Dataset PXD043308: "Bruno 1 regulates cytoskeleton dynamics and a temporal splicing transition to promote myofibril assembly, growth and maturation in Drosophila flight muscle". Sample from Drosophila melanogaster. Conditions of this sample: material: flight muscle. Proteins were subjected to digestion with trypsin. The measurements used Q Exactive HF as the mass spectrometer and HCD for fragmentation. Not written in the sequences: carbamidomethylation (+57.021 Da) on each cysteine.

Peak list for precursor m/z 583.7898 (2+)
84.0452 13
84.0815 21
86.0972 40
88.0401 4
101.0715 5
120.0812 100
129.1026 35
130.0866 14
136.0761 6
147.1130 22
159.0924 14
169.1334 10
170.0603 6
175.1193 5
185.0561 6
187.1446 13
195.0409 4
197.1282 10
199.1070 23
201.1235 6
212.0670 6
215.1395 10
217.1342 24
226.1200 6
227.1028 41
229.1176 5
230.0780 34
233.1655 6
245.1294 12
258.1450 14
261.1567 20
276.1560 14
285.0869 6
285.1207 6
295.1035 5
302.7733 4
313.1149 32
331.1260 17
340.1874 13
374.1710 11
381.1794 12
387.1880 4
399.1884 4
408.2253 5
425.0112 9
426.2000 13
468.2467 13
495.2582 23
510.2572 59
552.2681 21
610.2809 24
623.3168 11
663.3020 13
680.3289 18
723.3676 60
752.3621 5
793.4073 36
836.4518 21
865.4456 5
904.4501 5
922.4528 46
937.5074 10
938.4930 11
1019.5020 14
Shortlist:
#1 DNTILDSFNK [99%]
PTMs: none | Theoretical neutral mass: 1165.5615 Da | Explained intensity: 50% | Cleavages seen: 8 of 9 | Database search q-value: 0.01 | Precursor neutral mass: 1165.565 Da
Ion assignments:
ion	m/z
imm(F)	120.0812
y6	723.3676
imm(L/I)	86.0972
y1-H2O	129.1026
b2	230.0780
b3-H2O	313.1149
y5	610.2809
y4	495.2582
y1	147.1130
imm(K-NH3)	84.0815
y7	836.4518
y2	261.1567
b3	331.1260
y1-NH3	130.0866
int(TI-CO)	187.1446
b4-H2O	426.2000
int(TI-H2O)	197.1282
int(TI)	215.1395
y8	937.5074
int(LD-CO)	201.1235
b2-H2O	212.0670
y3	408.2253
int(LD)	229.1176
a1	88.0401
Further peaks fit a co-eluting peptide: FPEIQFEEK, charge 2, m/z 583.79; its peaks: b2 245.1294, y2 276.1560, b3 374.1710, y4 552.2681, y5 680.3289, y6 793.4073, y7 922.4528, y8 1019.5020